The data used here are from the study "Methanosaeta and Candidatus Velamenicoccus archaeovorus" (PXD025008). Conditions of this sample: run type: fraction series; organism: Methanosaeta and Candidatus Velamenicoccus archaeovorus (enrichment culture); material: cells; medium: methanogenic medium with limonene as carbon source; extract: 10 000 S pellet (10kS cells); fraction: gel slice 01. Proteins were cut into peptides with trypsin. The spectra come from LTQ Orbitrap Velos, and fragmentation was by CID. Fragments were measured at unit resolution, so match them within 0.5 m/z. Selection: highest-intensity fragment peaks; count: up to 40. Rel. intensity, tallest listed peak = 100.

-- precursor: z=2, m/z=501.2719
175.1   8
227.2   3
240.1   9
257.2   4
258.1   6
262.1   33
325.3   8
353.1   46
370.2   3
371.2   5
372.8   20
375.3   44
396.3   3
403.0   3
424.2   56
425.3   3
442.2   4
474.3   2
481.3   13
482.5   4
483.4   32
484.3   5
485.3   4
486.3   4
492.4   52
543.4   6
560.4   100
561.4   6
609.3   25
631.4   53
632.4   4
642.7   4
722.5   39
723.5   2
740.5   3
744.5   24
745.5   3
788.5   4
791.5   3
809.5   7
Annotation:
175.1	y(1)
240.1	b(2)-H2O
258.1	b(2)
262.1	y(2)
353.1	b(3)-H2O
371.2	b(3)
372.8	y(7)++
375.3	y(3)
424.2	b(4)-H2O
442.2	b(4)
481.3	b(5)-H2O
492.4	precursor-H2O++
543.4	y(5)-NH3
560.4	y(5)
561.4	y(5) 13C
609.3	b(6)-H2O
631.4	y(6)
632.4	y(6) 13C
722.5	b(7)-H2O
740.5	b(7)
744.5	y(7)
745.5	y(7) 13C
809.5	b(8)-H2O
Best candidate: EQLAGQISR, probability 0.99
Modifications: none
Chemical formula: C41H72N14O15
Error: -0.9 ppm
Matched intensity: 86%
Bond coverage: 6 of 8
Precursor neutral mass: 1000.529 Da
Order taken from the database: E1-Q2, G5-Q6